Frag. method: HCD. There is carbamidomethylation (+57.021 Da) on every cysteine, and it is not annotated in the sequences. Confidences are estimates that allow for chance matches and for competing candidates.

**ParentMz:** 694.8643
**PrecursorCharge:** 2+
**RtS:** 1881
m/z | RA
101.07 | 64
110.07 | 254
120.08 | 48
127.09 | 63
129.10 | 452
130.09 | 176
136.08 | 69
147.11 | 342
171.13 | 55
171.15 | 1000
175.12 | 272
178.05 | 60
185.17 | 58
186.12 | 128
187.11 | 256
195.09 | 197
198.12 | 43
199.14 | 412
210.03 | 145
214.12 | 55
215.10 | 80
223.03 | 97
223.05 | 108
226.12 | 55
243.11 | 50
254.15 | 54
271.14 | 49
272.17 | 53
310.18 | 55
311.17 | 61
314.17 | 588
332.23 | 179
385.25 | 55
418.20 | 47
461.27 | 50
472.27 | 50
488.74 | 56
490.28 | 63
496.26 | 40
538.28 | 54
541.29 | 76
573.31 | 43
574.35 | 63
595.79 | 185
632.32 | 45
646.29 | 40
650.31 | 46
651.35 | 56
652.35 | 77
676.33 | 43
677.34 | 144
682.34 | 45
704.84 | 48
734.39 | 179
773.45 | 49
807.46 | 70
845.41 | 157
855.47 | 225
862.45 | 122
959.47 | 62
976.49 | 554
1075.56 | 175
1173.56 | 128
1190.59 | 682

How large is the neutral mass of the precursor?
1387.714 Da, where the mass equals 2 times (m/z − 1.00728).

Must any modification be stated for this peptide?
Nope.

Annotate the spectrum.
147.11 → y1
332.23 → y3
461.27 → y4
574.35 → y5
734.39 → y6
862.45 → y7
976.49 → y8
488.74 → y8 2+
1075.56 → y9
538.28 → y9 2+
1190.59 → y10
595.79 → y10 2+
199.14 → b2
314.17 → b3
129.10 → y1-H2O
130.09 → y1-NH3
845.41 → y7-NH3
959.47 → y8-NH3
1173.56 → y10-NH3
171.15 → a2
186.12 → int GK
187.11 → int VD-CO
214.12 → int VN
215.10 → int VD
243.11 → int NQ
101.07 → Q immonium

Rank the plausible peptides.
1. VVDVNQCLEGKK (prob. 99%)

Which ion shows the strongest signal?
m/z 171.15: a2, the first 2 residues (VV), charge 1+, minus CO.

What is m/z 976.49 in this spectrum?
m/z 976.49: y8, the last 8 residues (NQCLEGKK), charge 1+.

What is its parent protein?
Ras GTPase-activating-like protein IQGAP2 (IQGAP2, Q13576), residues 542 to 553.